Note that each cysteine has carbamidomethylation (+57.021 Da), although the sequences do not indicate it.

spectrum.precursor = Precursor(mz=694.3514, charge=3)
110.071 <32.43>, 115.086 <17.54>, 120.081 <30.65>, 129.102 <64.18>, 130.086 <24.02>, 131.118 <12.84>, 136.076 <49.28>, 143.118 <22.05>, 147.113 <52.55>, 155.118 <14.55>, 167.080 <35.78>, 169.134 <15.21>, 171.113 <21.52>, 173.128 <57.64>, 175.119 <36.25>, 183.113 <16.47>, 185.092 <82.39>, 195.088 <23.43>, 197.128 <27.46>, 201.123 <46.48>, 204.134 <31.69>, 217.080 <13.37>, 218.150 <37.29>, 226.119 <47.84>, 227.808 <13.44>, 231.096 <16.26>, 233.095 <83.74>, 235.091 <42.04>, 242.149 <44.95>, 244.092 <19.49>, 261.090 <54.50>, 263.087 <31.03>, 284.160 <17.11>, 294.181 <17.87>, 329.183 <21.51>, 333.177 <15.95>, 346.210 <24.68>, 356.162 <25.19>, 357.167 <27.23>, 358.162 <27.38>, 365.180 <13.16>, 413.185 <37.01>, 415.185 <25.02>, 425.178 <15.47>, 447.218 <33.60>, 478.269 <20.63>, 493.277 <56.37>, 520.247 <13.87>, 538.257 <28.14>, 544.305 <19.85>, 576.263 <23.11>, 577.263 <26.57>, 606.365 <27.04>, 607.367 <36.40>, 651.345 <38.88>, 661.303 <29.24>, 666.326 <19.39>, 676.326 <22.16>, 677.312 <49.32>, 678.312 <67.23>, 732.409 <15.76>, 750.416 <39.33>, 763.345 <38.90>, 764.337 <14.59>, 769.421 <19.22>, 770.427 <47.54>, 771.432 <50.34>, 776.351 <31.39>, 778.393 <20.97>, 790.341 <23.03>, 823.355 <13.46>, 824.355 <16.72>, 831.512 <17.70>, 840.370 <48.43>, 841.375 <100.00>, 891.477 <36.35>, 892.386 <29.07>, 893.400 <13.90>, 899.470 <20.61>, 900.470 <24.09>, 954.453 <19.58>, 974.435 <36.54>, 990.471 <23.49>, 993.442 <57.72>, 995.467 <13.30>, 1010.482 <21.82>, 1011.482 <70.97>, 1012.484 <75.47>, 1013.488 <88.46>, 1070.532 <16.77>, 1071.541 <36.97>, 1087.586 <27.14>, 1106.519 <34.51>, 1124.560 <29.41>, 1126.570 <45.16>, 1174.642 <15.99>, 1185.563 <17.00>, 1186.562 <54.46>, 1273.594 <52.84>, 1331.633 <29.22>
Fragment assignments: 110.071 is H immonium; 136.076 is Y immonium; 175.119 is y1; 195.088 is b2; 425.178 is b4; 520.247 is b5-H2O; 538.257 is b5; 651.345 is b6; 666.326 is y11^2+; 676.326 is y5; 732.409 is b7-H2O; 750.416 is b7; 763.345 is y6; 892.386 is y7; 993.442 is y8; 1106.519 is y9; 1331.633 is y11
Likeliest peptide: GHTEIIVPQLTESYNSHR, high
PTMs: none
Elemental formula: C90H141N27O30
Error: -0.7 ppm
Cleavages seen: 11 of 17
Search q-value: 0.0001
Protein's organism: Mus musculus
Residues whose order the peaks leave open: G1-H2, T3-E4, P8-Q9, Y14-H17

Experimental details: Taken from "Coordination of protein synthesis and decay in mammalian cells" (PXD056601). The origin of the sample is Mus musculus. Peptides were generated by digestion with trypsin. Fragmentation by HCD; spectra measured on Orbitrap Exploris 480.